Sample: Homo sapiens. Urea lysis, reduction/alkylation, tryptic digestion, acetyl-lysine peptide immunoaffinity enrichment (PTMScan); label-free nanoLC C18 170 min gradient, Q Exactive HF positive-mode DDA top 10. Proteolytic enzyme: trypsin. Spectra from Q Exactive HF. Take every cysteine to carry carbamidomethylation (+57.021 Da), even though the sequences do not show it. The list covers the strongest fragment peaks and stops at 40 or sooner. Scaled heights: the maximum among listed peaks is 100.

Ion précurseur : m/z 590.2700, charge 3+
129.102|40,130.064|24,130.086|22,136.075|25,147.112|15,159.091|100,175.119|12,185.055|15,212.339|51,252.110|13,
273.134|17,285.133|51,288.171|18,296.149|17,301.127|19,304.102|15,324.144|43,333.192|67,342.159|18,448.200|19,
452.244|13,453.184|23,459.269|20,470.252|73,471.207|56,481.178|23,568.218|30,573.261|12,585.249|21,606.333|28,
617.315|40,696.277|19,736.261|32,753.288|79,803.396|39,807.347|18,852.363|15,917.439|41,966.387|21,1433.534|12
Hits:
1. DNNHSQGVNWFHWK 99%
Mods: none | Chemical formula: C80H105N25O22 | Error: +0.9 ppm | Explained intensity: 70% | Source protein: Tenascin (TNC, P24821) | Position in protein: 2160-2173 | Observed mass: 1767.788 Da
Peaks accounted for:
- y1, 147.112
- y2, 333.192
- y3, 470.252
- y4, 617.315
- y5, 803.396
- y6, 917.439
- b4, 481.178
- b5, 568.218
- b6, 696.277
- b7, 753.288
- b8, 852.363
- b9, 966.387
- y1-H2O, 129.102
- y1-NH3, 130.086
- b7-NH3, 736.261
- a4, 453.184
- NH internal, 252.110
- NW-CO internal, 273.134
- FH internal, 285.133
- HW-CO internal, 296.149
- NW internal, 301.127
- HW internal, 324.144
- NWF internal, 448.200
- imm W, 159.091